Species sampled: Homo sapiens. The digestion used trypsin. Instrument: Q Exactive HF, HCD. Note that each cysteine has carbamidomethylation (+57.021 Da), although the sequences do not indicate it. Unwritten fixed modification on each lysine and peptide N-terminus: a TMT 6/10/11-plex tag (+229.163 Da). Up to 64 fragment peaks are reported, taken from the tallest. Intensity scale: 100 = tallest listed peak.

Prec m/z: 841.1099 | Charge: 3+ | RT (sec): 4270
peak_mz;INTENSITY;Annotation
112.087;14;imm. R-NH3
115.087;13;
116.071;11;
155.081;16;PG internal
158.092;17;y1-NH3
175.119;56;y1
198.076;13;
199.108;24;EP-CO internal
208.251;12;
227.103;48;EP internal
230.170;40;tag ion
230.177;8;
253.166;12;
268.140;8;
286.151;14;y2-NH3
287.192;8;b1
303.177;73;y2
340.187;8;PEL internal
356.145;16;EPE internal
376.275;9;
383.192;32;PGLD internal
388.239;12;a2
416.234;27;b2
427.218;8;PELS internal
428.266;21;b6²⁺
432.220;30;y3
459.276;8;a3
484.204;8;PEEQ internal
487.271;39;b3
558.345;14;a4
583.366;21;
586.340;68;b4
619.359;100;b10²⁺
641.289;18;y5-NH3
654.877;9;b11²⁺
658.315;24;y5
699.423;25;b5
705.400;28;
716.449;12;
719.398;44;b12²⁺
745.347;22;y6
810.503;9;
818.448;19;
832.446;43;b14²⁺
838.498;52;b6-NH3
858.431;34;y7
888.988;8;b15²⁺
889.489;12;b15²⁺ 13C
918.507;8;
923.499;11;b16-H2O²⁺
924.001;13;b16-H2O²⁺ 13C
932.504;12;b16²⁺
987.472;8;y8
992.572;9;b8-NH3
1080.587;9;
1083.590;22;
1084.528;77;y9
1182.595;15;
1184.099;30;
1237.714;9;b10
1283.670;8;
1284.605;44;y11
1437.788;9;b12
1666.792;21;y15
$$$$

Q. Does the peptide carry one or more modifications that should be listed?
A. No, none to report.

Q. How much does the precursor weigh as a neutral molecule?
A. In daltons, 2520.308, from (m/z − 1.00728) × 3.

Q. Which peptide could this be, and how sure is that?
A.
1. GEAVLRPGLDAEPELSPEEQR, confident

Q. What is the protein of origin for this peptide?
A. Protein cholesin (CHLSN, Q9BRJ6), residues 44 to 64.

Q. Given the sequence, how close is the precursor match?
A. Calc. m/z 841.1080, error +2.2 ppm.